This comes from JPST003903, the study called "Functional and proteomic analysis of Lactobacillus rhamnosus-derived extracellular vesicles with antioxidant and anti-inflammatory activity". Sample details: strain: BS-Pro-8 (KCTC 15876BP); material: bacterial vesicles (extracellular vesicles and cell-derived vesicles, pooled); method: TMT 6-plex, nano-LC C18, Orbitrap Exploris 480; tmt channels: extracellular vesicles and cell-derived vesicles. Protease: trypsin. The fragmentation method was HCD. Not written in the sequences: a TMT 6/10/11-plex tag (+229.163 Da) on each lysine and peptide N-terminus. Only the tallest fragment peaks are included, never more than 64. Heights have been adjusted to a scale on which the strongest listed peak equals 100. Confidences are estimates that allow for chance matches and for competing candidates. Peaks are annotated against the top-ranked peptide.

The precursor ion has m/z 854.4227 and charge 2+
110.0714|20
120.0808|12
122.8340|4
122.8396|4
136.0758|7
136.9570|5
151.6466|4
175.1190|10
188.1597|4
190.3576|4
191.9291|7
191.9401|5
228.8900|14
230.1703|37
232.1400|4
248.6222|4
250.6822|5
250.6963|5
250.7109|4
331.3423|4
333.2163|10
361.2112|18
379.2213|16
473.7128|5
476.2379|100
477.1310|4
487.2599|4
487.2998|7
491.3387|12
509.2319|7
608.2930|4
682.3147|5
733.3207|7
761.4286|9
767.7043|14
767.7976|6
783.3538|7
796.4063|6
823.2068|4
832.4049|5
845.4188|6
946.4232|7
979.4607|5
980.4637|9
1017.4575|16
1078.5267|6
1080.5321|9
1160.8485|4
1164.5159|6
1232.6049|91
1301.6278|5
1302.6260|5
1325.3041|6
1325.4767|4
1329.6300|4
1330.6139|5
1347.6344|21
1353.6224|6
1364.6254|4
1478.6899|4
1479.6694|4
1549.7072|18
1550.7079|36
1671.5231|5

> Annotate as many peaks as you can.
- y1, 175.1190
- y2, 232.1400
- y11, 1232.6049
- y12, 1347.6344
- b1, 361.2112
- b2, 476.2379
- b5, 783.3538
- b6, 946.4232
- b7, 1017.4575
- b8, 1164.5159
- y11-17(2+), 608.2930
- y12-18, 1329.6300
- y12-17, 1330.6139
- a1, 333.2163
- p-18(2+), 845.4188
- imm F, 120.0808
- imm Y, 136.0758
- cleaved tag, 230.1703

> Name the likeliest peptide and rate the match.
- MN(+0.98)GSYYAFQAIGR, 99%

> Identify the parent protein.
Amino acid permease (CYJ91_08915, A0AAP8LVY9), residues 276 to 288; it is shared, with other genes numbering 3.

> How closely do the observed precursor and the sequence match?
The computed m/z is 854.4217; the error is therefore +1.1 ppm.

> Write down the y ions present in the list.
y1, y2, y11 and y12.

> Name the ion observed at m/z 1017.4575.
The peak at m/z 1017.4575 comes from b7, that is, the first 7 residues (MNGSYYA), charge 1+.